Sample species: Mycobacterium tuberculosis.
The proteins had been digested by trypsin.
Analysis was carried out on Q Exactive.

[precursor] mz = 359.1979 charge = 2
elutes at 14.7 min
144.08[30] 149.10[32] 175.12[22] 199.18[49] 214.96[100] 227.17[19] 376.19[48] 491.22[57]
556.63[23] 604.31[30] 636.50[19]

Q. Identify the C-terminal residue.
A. Arginine [R].

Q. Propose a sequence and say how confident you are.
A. ILDSGGR
Probability: 99%

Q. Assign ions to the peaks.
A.
175.12  y1
199.18  a2
227.17  b2
376.19  y4
491.22  y5
604.31  y6

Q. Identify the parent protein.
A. Large ribosomal subunit protein bL31 (rpmE, P9WHA1), residues 51 to 57.

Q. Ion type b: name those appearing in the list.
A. b2.

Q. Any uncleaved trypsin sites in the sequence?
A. No.

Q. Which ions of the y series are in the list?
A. y1, y4, y5 and y6.